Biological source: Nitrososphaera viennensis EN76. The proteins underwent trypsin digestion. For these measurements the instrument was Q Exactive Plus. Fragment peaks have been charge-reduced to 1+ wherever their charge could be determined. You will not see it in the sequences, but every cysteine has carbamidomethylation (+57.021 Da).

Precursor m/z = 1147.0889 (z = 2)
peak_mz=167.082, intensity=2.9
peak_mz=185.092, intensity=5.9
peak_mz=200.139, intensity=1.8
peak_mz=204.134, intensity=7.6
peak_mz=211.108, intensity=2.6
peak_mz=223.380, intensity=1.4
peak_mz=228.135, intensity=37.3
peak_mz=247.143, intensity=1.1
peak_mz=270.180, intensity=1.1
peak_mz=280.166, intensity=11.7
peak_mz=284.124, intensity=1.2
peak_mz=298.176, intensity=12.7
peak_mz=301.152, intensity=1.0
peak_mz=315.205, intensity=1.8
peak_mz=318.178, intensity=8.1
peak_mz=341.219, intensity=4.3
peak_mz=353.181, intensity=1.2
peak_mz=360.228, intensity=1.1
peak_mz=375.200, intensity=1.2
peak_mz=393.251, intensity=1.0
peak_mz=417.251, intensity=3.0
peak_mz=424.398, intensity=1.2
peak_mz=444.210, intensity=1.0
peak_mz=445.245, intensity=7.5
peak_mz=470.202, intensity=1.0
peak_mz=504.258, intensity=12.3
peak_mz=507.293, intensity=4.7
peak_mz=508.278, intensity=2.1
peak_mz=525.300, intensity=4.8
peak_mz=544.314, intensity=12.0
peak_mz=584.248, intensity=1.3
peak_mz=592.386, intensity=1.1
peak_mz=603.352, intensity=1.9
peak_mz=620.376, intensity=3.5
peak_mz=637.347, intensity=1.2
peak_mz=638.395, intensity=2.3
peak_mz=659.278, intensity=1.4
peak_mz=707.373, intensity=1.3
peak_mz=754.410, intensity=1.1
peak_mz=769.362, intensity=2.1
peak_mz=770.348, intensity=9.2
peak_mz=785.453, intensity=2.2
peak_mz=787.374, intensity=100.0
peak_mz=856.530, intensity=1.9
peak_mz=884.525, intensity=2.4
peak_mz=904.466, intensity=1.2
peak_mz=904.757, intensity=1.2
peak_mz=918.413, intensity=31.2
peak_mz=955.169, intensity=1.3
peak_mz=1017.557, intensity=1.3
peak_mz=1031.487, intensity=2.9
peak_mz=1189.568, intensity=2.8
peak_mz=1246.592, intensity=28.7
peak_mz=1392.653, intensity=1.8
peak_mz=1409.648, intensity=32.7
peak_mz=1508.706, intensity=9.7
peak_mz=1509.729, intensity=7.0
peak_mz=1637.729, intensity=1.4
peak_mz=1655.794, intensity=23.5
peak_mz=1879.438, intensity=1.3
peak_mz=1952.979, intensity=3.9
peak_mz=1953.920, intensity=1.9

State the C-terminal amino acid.
Lysine (K)

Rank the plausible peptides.
LNLPSIFVYGGTIMPGEWNGK, 99%

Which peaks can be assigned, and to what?
167.082 PS-H2O internal | 185.092 PS internal | 200.139 a2 | 204.134 y2 | 211.108 b2-NH3 | 228.135 b2 | 247.143 FV internal | 280.166 LPS-H2O internal | 284.124 PGE internal | 298.176 LPS internal | 301.152 y3-NH3 | 318.178 y3 | 341.219 b3 | 360.228 IFV internal | 445.245 PSIF internal | 470.202 PGEW internal | 504.258 y4 | 507.293 b5-H2O | 508.278 b5-NH3 | 525.300 b5 | 544.314 PSIFV internal | 584.248 PGEWN internal | 620.376 b6-H2O | 638.395 b6 | 707.373 PSIFVY internal | 769.362 y7-H2O | 770.348 y7-NH3 | 785.453 b7 | 787.374 y7 | 856.530 a8 | 884.525 b8 | 918.413 y8 | 1189.568 y11 | 1246.592 y12 | 1409.648 y13 | 1508.706 y14 | 1655.794 y15 | 1952.979 y18

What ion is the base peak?
mz=787.374; ion=y7; description=the last 7 residues (PGEWNGK), charge 1+